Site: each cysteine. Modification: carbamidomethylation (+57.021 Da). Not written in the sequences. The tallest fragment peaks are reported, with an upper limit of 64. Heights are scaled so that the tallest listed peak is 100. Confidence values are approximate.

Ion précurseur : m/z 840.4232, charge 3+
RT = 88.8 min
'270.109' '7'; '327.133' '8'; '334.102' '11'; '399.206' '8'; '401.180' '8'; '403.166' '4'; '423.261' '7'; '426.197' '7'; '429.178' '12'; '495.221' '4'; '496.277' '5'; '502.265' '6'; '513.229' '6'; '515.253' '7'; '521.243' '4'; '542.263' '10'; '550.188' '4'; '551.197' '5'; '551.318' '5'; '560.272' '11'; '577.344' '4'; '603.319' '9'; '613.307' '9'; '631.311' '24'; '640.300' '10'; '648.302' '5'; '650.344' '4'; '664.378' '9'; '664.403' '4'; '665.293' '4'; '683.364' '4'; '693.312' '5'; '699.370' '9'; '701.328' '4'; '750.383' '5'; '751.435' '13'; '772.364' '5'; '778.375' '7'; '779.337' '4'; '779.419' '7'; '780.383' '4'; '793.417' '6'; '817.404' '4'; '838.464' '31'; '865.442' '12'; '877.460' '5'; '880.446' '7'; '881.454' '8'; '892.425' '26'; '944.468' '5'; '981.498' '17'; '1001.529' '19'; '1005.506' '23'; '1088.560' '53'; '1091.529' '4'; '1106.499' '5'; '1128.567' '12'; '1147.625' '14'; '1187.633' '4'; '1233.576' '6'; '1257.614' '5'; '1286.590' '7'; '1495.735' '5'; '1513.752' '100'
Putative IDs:
#1 EGM[+15.9949]ILAFGGLPGDGVSYSSIQYLK at M+1, 90%
Elemental formula: C114H176N26O36S
Calculated monoisotopic mass: 2517.2461 Da
Cleavages seen: 14 of 23
Precursor neutral mass: 2518.248 Da (M+1 peak)
Assignments:
- y3 +YLK, 423.261
- y4 +Q, 551.318
- y5 +I, 664.403
- y6 +S, 751.435
- y7 +S, 838.464
- y8 +Y, 1001.529
- y9 +S, 1088.560
- y10 +V, 1187.633
- y14, 1513.752
- y18(2+), 944.468
- b3 +EGM[+15.9949], 334.102
- b5 +IL, 560.272
- b6 +A, 631.311
- b7 +F, 778.375
- b9 +GG, 892.425
- b10 +L, 1005.506
- y14-18, 1495.735
- b3-64, 270.109
- b4-18, 429.178
- b5-64, 496.277
- b5-18, 542.263
- b6-18, 613.307
- a6, 603.319
- a7, 750.383
- internal PGDGV, 426.197
- internal PGDGVS, 513.229

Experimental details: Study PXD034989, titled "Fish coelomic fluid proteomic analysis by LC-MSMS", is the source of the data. Proteins were proteolysed with trypsin. Tandem mass spectra were obtained on timsTOF Pro.